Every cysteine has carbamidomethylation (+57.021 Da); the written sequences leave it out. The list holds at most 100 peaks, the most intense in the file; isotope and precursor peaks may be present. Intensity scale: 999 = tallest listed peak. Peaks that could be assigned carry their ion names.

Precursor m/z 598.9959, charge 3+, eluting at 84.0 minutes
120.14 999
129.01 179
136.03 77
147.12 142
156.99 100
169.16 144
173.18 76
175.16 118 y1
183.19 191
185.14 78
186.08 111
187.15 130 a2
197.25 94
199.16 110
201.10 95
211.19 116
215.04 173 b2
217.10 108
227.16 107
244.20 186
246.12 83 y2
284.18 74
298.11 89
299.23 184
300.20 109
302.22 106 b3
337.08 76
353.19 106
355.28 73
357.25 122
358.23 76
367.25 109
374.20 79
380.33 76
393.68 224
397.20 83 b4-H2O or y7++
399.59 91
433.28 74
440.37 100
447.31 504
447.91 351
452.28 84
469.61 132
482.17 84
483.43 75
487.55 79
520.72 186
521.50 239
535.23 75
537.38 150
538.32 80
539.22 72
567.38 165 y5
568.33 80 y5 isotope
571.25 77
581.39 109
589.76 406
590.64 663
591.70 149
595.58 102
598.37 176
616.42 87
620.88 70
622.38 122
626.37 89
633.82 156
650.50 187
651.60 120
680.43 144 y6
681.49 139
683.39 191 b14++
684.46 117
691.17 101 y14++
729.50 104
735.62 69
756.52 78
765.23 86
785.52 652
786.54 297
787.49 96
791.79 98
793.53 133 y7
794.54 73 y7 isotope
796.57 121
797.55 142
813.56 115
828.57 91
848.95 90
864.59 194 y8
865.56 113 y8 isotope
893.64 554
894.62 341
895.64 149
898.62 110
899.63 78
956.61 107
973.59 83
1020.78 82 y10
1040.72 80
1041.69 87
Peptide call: VDSLDASSGVALLHALAR (0.90)
Modified residues: none | Formula: C77H131N23O26 | Error: +1.3 ppm | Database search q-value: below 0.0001 | Protein: RAP domain-containing protein (TGME49_211890, S8EWW2) | Residues: 625-642 | Protein's organism: Toxoplasma gondii | Observed mass: 1793.966 Da | Order not shown by the fragments: V1-D2, D5-S8, G9-V10, A15-L16

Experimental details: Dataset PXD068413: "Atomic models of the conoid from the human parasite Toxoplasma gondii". The sample under study is from Toxoplasma gondii. Digestion enzyme: trypsin. These spectra were measured on Orbitrap Eclipse. MS2 resolution: low (0.5 m/z tolerance).